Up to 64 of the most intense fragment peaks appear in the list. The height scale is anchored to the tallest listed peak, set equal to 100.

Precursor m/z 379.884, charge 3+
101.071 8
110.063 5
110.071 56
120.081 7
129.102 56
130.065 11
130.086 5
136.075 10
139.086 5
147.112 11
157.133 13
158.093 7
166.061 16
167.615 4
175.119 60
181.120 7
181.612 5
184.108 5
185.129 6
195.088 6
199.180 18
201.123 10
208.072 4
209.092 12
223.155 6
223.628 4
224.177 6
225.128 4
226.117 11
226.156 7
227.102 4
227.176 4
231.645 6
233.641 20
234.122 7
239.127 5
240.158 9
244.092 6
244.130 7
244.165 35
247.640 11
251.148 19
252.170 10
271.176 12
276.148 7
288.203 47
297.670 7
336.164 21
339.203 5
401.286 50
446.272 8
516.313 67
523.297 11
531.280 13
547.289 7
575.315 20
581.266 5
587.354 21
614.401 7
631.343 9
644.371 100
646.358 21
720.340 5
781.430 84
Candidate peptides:
- DKIHGADIIR, probability 0.99
Intensity explained: 58%
Cleavages seen: 8 of 9
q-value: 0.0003
Order not shown by the fragments: D1-K2
Assigned peaks:
101.071 8 ?
110.063 5 ?
110.071 56 imm. H
120.081 7 ?
129.102 56 ?
130.065 11 ?
130.086 5 ?
136.075 10 ?
139.086 5 ?
147.112 11 ?
157.133 13 ?
158.093 7 y1-NH3
166.061 16 ?
167.615 4 ?
175.119 60 y1
181.120 7 ?
181.612 5 ?
184.108 5 ?
185.129 6 ?
195.088 6 internal-HG
199.180 18 internal-II-CO
201.123 10 ?
208.072 4 ?
209.092 12 ?
223.155 6 internal-IH-CO
223.628 4 ?
224.177 6 ?
225.128 4 ?
226.117 11 b2-H2O
226.156 7 ?
227.102 4 b2-NH3
227.176 4 internal-II
231.645 6 ?
233.641 20 ?
234.122 7 ?
239.127 5 b4-NH3^2
240.158 9 ?
244.092 6 internal-GAD
244.130 7 b2
244.165 35 ?
247.640 11 b4^2
251.148 19 internal-IH
252.170 10 ?
271.176 12 y2-NH3
276.148 7 b5^2
288.203 47 y2
297.670 7 ?
336.164 21 ?
339.203 5 b3-H2O
401.286 50 y3
446.272 8 ?
516.313 67 y4
523.297 11 ?
531.280 13 ?
547.289 7 ?
575.315 20 ?
581.266 5 ?
587.354 21 y5
614.401 7 ?
631.343 9 ?
644.371 100 y6
646.358 21 ?
720.340 5 ?
781.430 84 y7

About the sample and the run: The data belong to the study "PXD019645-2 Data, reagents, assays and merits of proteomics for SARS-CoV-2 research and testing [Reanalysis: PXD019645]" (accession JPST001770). For digestion, trypsin was used. Which instrument? Orbitrap Fusion Lumos.